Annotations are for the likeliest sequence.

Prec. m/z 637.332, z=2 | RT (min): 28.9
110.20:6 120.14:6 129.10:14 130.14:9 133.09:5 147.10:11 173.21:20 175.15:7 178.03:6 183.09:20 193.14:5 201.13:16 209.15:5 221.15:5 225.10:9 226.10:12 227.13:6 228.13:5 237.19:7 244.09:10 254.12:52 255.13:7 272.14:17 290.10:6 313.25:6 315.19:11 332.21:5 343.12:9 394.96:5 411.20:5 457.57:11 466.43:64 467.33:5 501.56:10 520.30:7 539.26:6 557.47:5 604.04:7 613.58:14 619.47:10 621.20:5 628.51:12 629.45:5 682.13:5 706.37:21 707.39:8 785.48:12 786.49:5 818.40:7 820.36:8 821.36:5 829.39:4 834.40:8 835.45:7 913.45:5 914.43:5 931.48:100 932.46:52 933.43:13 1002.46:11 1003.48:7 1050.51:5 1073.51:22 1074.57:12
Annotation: [(173.21, "a2"), (175.15, "y1"), (183.09, "b2-H2O"), (201.13, "b2"), (244.09, "a3"), (254.12, "b3-H2O"), (272.14, "b3"), (315.19, "a4"), (343.12, "b4"), (466.43, "y8++"), (628.51, "precursor-H2O++"), (834.40, "y7"), (913.45, "y8-H2O"), (931.48, "y8"), (932.46, "y8 isotope"), (1002.46, "y9"), (1003.48, "y9 isotope"), (1073.51, "y10"), (1074.57, "y10 isotope")]
Peptide: VTAAPQ[Deamidated]SVC[Carbamidomethyl]ALR 0.60

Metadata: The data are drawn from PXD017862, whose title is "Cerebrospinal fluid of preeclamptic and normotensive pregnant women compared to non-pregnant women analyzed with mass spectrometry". Material from Homo sapiens was analysed. The study asks whether pregnancy-related proteins in cerebrospinal fluid are associated with preeclampsia. CSF collected at spinal anesthesia from preeclamptic women, normotensive pregnant women and non-pregnant women was compared by label-free proteomics. Recorded for this sample: material: cerebrospinal fluid; clinical group: non-pregnant. Proteins were digested with trypsin. Measured on Orbitrap Fusion Lumos (HCD). Fragment m/z values are accurate only to about 0.5.